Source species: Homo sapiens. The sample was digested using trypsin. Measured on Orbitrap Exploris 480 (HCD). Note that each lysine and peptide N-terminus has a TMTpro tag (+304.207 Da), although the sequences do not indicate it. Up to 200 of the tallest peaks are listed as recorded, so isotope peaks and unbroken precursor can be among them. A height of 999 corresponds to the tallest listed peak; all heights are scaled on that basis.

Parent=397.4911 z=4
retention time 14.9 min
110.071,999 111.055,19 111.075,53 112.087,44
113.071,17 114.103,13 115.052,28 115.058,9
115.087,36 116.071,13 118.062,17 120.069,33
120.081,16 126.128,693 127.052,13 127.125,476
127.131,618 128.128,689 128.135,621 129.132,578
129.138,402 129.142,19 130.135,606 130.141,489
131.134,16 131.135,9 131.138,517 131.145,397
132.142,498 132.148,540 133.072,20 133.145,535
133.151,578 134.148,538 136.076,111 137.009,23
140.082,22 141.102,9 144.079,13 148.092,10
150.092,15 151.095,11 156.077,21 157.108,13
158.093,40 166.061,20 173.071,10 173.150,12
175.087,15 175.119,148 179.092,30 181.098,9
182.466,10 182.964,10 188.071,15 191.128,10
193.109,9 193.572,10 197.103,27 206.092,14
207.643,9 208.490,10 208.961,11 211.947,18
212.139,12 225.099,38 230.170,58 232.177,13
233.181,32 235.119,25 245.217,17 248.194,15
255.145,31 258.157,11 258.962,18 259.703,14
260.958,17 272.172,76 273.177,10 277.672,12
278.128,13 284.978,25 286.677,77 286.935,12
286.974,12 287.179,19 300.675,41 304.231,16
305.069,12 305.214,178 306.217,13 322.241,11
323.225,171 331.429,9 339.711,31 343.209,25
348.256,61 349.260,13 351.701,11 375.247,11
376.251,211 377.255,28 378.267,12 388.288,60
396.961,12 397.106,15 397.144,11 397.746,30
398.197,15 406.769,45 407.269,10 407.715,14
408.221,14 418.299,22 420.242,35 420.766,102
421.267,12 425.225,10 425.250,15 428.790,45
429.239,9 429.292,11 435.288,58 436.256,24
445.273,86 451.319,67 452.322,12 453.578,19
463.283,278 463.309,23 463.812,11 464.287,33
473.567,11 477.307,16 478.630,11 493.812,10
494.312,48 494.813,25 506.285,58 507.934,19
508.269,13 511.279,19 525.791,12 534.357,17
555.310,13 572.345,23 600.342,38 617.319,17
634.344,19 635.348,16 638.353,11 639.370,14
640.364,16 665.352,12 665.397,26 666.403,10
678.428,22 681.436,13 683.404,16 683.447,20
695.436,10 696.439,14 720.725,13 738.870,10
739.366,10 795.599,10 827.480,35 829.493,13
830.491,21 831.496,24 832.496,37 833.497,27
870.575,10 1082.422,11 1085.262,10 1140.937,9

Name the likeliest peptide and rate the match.
* CKIQPHPR: 99%

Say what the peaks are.
110.071 (Imm-H) | 111.075 (Imm-H M+1) | 112.087 (Imm-R-NH3) | 126.128 (reporter ion) | 127.125 (reporter ion) | 127.131 (reporter ion) | 128.128 (reporter ion) | 128.135 (reporter ion) | 129.132 (reporter ion) | 129.138 (reporter ion) | 129.142 (reporter ion) | 130.135 (reporter ion) | 130.141 (reporter ion) | 131.134 (reporter ion) | 131.135 (reporter ion) | 131.138 (reporter ion) | 131.145 (reporter ion) | 132.142 (reporter ion) | 132.148 (reporter ion) | 133.145 (reporter ion) | 133.151 (reporter ion) | 134.148 (reporter ion) | 157.108 (y1-H2O) | 158.093 (y1-NH3) | 175.119 (y1) | 255.145 (y2-NH3) | 272.172 (y2) | 273.177 (y2 M+1) | 305.214 (cleaved tag) | 306.217 (cleaved tag M+1) | 408.221 (b1) | 420.766 (b2 2+) | 421.267 (b2 2+ M+1) | 477.307 (b3 2+) | 506.285 (y4) | 617.319 (y5-NH3) | 634.344 (y5) | 635.348 (y5 M+1)

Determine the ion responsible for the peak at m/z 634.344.
It is y5 at m/z 634.344: the last 5 residues (QPHPR), charge 1+.

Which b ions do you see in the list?
b1, b2 and b3.

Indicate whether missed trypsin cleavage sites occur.
1 skipped, after K2.